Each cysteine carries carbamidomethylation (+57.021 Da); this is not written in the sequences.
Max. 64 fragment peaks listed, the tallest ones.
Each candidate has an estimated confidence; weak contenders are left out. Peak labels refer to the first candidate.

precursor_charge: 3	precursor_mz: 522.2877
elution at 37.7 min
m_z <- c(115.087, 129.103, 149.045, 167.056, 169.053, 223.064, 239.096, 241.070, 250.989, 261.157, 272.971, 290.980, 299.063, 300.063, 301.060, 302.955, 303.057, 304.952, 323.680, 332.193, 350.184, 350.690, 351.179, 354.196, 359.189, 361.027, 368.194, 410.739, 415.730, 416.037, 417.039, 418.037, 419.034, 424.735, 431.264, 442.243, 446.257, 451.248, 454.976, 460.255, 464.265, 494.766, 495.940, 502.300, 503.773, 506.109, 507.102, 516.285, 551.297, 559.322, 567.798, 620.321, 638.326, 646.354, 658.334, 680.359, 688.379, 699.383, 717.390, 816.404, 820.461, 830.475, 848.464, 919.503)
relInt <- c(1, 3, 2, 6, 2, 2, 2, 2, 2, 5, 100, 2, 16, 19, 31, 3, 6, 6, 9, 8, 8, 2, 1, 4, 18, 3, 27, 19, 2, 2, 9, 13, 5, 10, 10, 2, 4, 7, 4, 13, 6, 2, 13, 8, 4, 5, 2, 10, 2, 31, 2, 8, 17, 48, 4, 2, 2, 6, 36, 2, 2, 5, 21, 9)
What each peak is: y1-18 (129.10); y2 (261.16); y7^2 (323.68); y3 (332.19); y8-17^2 (350.69); b4 (351.18); b8-18^2 (359.19); b8^2 (368.19); b9-18^2 (415.73); b9^2 (424.74); y4 (431.26); b5-18 (446.26); b10-18^2 (451.25); b10^2 (460.26); b5 (464.27); b11-18^2 (494.77); y5 (502.30); b11^2 (503.77); prec-18^3 (516.29); b6 (551.30); y6 (559.32); b13^2 (567.80); b7-18 (620.32); b7 (638.33); y7 (646.35); y8-18 (699.38); y8 (717.39); y9 (830.48); b9 (848.46); b10 (919.50)
ID: GGVHLSSPLASGAVANK (secure, 99%)
Mods: none; Calculated mass: 1563.8369 Da; Mass error: +2.8 ppm; Backbone bonds with an ion: 12 of 16; Stretches of unproven order: G1-H4, N16-K17

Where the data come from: Sample organism: Homo sapiens. Peptide fragmentation: HCD.